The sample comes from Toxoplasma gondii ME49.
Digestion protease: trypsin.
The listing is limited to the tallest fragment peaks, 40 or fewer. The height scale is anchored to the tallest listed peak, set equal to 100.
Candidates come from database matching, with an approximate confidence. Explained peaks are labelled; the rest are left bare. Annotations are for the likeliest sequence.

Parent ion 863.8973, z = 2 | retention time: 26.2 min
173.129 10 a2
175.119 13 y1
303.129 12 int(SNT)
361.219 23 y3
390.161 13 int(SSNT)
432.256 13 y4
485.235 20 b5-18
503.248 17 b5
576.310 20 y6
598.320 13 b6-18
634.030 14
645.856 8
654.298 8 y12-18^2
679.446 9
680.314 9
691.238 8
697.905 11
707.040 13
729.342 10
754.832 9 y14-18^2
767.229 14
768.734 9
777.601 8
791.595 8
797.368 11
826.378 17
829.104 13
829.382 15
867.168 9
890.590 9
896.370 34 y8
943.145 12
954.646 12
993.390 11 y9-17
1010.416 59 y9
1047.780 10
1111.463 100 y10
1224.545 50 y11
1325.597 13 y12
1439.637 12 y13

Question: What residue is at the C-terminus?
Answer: Arginine (R)

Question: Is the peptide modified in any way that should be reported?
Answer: Yep: carbamidomethylation on C9 and carbamidomethylation on C10.

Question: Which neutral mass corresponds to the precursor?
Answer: 1725.780 Da, i.e. (m/z − 1.00728) × 2.

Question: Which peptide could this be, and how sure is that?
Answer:
1) ISSNTLTNC[Carbamidomethyl]C[Carbamidomethyl]GSASVR | almost certain, 99%

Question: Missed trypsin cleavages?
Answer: No, none.

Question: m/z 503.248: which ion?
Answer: The peak at m/z 503.248 belongs to b5, i.e. the first 5 residues (ISSNT), charge 1+.

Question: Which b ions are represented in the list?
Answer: b5.

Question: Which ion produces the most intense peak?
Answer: Ion: y10. m/z: 1111.463. Corresponds to the last 10 residues (TNCCGSASVR), charge 1+.